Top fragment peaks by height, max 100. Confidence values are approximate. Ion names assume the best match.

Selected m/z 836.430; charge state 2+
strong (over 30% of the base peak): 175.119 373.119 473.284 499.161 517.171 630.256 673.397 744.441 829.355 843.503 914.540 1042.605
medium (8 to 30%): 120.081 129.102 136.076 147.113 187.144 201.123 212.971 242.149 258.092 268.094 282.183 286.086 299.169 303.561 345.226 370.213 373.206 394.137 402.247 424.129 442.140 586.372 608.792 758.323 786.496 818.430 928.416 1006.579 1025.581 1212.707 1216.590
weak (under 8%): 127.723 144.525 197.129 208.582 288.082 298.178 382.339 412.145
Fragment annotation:
175.119,y1
201.123,internal SI
242.149,internal LQ
258.092,a2
286.086,b2
299.169,internal GLQ
345.226,y3
373.119,b3
402.247,y4
442.140,b4-H2O
473.284,y5
499.161,b5-H2O
517.171,b5
586.372,y6
630.256,b6
673.397,y7
744.441,y8
758.323,b7
829.355,b8
843.503,y9
914.540,y10
928.416,b9
1025.581,y11-NH3
1042.605,y11
1212.707,y13
Sequence: [Gln->pyro-Glu]-QC[Propionamide]SSGLQAVASIAGGIR
Reliability: secure, 99%
Not ruled out: n/a
Calculated monoisotopic mass: 1670.8410 Da | Intensity explained: 75% | Backbone bonds with an ion: 14 of 16 | Source protein: Acetyl-CoA acyltransferase 1 (ACAA1, Q3ZC41) | Protein positions: 122-138 | Neutral mass: 1670.845 Da | Stretches of unproven order: Q1-C2, G15-I16

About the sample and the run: Organism of origin: Bos taurus. The sample: strain: German Holstein; material: kidney cortex and medulla; medium: total mixed ration, 15% crude protein. Protease used: trypsin. The instrument was Q Exactive HF.